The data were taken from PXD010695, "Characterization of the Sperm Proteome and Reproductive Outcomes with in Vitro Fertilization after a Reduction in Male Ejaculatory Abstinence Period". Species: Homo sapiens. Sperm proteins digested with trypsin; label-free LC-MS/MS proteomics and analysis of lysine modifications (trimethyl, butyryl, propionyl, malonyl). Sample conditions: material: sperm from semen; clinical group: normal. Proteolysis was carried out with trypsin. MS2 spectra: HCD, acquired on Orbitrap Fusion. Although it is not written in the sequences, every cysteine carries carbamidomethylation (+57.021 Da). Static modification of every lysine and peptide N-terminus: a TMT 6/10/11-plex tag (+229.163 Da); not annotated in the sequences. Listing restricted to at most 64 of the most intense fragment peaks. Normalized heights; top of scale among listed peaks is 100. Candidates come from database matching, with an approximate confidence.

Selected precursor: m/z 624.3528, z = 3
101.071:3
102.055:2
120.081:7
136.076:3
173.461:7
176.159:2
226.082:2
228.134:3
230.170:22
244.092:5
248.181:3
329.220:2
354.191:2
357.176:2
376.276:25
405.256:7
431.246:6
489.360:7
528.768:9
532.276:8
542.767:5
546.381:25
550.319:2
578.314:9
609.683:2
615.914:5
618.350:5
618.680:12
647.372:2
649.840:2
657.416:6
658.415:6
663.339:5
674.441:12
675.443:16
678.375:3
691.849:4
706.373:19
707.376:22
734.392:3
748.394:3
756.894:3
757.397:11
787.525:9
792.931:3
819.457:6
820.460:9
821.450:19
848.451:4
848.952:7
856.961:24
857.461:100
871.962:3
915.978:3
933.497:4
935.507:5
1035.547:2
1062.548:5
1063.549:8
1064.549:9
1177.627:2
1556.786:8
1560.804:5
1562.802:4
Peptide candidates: {"GGSFQLNELQGLK, carrying a sodium ion in place of a proton (+21.982 Da) at an undetermined site": "90%"}
Protein: Lactotransferrin (LTF, P02788); Protein's organism: Homo sapiens; Neutral mass: 1870.037 Da
Annotation: 376.276 = y(1) | 489.360 = y(2) | 546.381 = y(3) | 674.441 = y(4) | 787.525 = y(5) | 647.372 = y(9) 2+ | 792.931 = y(12) 2+ | 431.246 = b(3) | 578.314 = b(4) | 706.373 = b(5) | 819.457 = b(6) | 933.497 = b(7) | 657.416 = y(4)-NH3 | 550.319 = a(4) | 678.375 = a(5) | 618.350 = precursor-H2O 3+ | 618.680 = precursor-NH3 3+ | 101.071 = imm Q | 120.081 = imm F | 230.170 = whole tag